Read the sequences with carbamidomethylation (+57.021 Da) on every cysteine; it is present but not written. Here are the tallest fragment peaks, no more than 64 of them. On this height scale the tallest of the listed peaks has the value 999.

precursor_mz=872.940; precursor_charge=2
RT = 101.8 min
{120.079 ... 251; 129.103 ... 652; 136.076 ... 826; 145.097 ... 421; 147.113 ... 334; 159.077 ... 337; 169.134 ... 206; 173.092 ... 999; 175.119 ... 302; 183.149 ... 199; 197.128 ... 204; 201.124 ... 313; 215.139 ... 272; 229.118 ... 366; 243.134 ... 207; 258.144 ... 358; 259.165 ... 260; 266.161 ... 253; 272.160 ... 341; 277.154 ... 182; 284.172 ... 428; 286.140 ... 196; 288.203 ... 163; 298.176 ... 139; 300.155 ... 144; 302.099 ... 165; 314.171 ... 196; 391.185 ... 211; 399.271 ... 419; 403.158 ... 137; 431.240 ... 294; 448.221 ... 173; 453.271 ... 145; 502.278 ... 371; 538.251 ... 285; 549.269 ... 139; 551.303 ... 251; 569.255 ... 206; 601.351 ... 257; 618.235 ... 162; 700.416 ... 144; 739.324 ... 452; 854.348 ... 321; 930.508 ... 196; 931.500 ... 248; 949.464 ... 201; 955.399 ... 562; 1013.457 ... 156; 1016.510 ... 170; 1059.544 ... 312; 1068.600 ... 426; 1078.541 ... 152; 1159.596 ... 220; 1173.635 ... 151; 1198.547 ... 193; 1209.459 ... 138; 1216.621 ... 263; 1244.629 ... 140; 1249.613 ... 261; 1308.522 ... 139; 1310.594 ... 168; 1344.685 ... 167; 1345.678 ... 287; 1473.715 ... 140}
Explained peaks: 147.113 (y(1)); 284.172 (y(2)); 431.240 (y(3)); 502.278 (y(4)); 601.351 (y(5)); 700.416 (y(6)); 930.508 (y(8)); 1059.544 (y(9)); 1344.685 (y(12)); 1473.715 (y(13)); 173.092 (b(2)); 272.160 (b(3)); 129.103 (y(1)-H2O); 266.161 (y(2)-H2O); 145.097 (a(2)); 286.140 (int(VEG)); 300.155 (int(AVE)); 302.099 (int(EGD)); 120.079 (immonium F)
Assignment: TAVEGDIETEVVAFHK
Probability correct: 0.99
PTMs: none; Elemental formula: C77H121N19O27; Calculated monoisotopic mass: 1743.8679 Da; Share of listed intensity explained: 35%; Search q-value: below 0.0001; Neutral mass: 1743.865 Da; Order not shown by the fragments: T1-A2, G5-I7, T9-E10
Probable co-eluting peptide: TGSGSSDGSDKDDVIELTDSNFDEK (3+, m/z 873.38): 159.077 (b(2)); 391.185 (y(3)); 538.251 (y(4)); 739.324 (y(6)); 854.348 (y(7)); 955.399 (y(8)); 1308.522 (b(14))

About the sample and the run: Sample source (organism): Schistosoma mansoni. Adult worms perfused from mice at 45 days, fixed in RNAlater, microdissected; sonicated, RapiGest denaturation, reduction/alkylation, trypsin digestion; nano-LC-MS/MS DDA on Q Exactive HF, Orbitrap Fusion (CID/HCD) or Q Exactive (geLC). Recorded for this sample: material: male head; time: adult, 45 days after mouse infection; sex: male. The digestion used trypsin.